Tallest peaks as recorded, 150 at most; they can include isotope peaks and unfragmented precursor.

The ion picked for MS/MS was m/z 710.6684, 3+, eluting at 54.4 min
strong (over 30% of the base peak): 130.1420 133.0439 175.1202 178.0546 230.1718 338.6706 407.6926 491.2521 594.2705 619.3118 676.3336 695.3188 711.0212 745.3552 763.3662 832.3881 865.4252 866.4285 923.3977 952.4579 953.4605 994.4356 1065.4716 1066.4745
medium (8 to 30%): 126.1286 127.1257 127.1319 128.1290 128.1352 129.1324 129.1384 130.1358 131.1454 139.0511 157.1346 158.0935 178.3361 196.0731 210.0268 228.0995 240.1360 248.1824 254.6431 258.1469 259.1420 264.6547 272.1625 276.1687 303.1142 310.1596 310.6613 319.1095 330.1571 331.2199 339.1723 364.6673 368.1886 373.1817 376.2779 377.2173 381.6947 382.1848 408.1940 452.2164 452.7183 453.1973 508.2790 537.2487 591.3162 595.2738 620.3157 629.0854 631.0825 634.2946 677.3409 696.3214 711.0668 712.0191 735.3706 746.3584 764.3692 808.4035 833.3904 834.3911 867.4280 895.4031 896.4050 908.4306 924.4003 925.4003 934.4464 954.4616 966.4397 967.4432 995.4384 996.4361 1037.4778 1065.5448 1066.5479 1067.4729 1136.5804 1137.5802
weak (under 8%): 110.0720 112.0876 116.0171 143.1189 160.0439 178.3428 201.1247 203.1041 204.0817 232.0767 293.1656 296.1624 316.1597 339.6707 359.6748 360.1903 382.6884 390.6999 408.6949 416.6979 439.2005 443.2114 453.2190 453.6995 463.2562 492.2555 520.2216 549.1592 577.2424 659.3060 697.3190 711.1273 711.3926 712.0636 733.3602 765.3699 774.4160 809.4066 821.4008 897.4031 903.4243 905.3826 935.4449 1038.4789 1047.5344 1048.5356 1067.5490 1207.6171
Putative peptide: (tmt)-TC(cam)QGSC(cam)AALSGLTGC(cam)TTR 0.99
Mods: a TMT 6/10/11-plex tag on the N-terminus, carbamidomethylation on C2, carbamidomethylation on C6 and carbamidomethylation on C15
Calculated monoisotopic mass: 2128.9866 Da
Precursor mass error: -1.5 ppm
Explained intensity: 66%
Source protein: IgGFc-binding protein (FCGBP, Q9Y6R7)
Residues whose order the peaks leave open: none
Peaks accounted for:
m/z 112.0876: Imm-R-NH3
m/z 126.1286: reporter ion
m/z 127.1257: reporter ion
m/z 127.1319: reporter ion
m/z 128.1290: reporter ion
m/z 128.1352: reporter ion
m/z 129.1324: reporter ion
m/z 129.1384: reporter ion
m/z 130.1358: reporter ion
m/z 130.1420: reporter ion
m/z 131.1454: reporter ion
m/z 133.0439: Imm-C(cam)
m/z 158.0935: y1-NH3
m/z 175.1202: y1
m/z 201.1247: internal-LS
m/z 203.1041: internal-TT
m/z 204.0817: internal-C(cam)A-CO
m/z 230.1718: whole tag
m/z 232.0767: internal-C(cam)A
m/z 240.1360: internal-LSG-H2O
m/z 258.1469: internal-LSG
m/z 259.1420: y2-NH3
m/z 272.1625: internal-ALS
m/z 276.1687: y2
m/z 303.1142: internal-C(cam)AA
m/z 319.1095: internal-SC(cam)A
m/z 331.2199: b1
m/z 360.1903: y3-NH3
m/z 377.2173: y3
m/z 463.2562: a2
m/z 491.2521: b2
m/z 492.2555: b2 13C
m/z 520.2216: y4-NH3
m/z 537.2487: y4
m/z 577.2424: y5-NH3
m/z 591.3162: a3
m/z 594.2705: y5
m/z 595.2738: y5 13C
m/z 619.3118: b3
m/z 620.3157: b3 13C
m/z 659.3060: b4-NH3
m/z 676.3336: b4
m/z 677.3409: b4 13C
m/z 695.3188: y6
m/z 696.3214: y6 13C
m/z 697.3190: y6 13C2
m/z 735.3706: a5
m/z 745.3552: b5-H2O
m/z 746.3584: b5-H2O 13C
m/z 763.3662: b5
m/z 764.3692: b5 13C
m/z 765.3699: b5 13C2
m/z 808.4035: y7
m/z 809.4066: y7 13C
m/z 865.4252: y8
m/z 866.4285: y8 13C
m/z 867.4280: y8 13C2
m/z 895.4031: a6
m/z 896.4050: a6 13C
m/z 897.4031: a6 13C2
m/z 905.3826: b6-H2O
m/z 923.3977: b6
m/z 924.4003: b6 13C
m/z 925.4003: b6 13C2
m/z 934.4464: y9-H2O
m/z 935.4449: y9-H2O 13C
m/z 952.4579: y9
m/z 953.4605: y9 13C
m/z 954.4616: y9 13C2
m/z 966.4397: a7
m/z 967.4432: a7 13C
m/z 994.4356: b7
m/z 995.4384: b7 13C
m/z 996.4361: b7 13C2
m/z 1037.4778: a8
m/z 1038.4789: a8 13C
m/z 1047.5344: y10-H2O
m/z 1048.5356: y10-H2O 13C
m/z 1065.4716: b8
m/z 1065.5448: y10
m/z 1066.4745: b8 13C
m/z 1066.5479: y10 13C
m/z 1067.4729: b8 13C2
m/z 1067.5490: y10 13C2
m/z 1136.5804: y11
m/z 1137.5802: y11 13C
m/z 1207.6171: y12

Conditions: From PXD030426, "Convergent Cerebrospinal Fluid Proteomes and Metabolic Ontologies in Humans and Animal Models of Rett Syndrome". Species in the dataset: Homo sapiens and Rattus norvegicus. The digest was prepared with trypsin. Precursors were fragmented using HCD; instrument: Orbitrap Fusion Lumos.